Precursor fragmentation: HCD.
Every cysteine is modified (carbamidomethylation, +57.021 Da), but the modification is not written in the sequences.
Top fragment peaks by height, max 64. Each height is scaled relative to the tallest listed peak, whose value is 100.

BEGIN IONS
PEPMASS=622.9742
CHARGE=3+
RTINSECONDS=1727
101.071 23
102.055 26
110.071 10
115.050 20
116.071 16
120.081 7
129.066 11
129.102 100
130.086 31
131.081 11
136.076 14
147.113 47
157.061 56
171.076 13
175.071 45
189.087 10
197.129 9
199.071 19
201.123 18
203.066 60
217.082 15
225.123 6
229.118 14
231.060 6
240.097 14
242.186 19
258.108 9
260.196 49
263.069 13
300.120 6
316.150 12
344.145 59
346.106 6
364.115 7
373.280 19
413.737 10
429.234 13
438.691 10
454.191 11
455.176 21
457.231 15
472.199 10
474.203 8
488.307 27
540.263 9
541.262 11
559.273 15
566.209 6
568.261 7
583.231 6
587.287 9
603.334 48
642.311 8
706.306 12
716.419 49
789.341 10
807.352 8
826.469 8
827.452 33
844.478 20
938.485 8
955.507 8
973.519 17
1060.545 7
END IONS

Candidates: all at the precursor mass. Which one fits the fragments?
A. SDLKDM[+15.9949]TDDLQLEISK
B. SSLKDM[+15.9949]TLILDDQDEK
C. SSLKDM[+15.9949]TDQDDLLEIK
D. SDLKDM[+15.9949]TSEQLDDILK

Chosen: D (SDLKDM[+15.9949]TSEQLDDILK). Per candidate, the matched b and y ions number 7 for A, 2 for B, 4 for C and 14 for D.

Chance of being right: 0.99
Annotated peaks: y1 (147.113), y2 (260.196), y3 (373.280), y4 (488.307), y5 (603.334), y6 (716.419), y7 (844.478), y8 (973.519), y9 (1060.545), b2 (203.066), b3 (316.150), b5 (559.273), b6 (706.306), b7 (807.352), y1-H2O (129.102), y1-NH3 (130.086), y2-H2O (242.186), y7-H2O (826.469), y7-NH3 (827.452), y7-H2O 2+ (413.737), y8-H2O (955.507), b5-H2O (541.262), b6-CH4SO (642.311), b7-H2O (789.341), b8-H2O 2+ (438.691), a2 (175.071), internal-TS-H2O (171.076), internal-TS (189.087), internal-SE-H2O (199.071), internal-DL-CO (201.123), internal-SE (217.082), internal-DL (229.118), internal-DD (231.060), internal-EQ-H2O (240.097), internal-EQ (258.108), internal-DM[+15.9949] (263.069), internal-LDD (344.145), internal-DM[+15.9949]T-H2O (346.106), internal-DM[+15.9949]T (364.115), internal-LDDI (457.231), imm Q (101.071), imm E (102.055)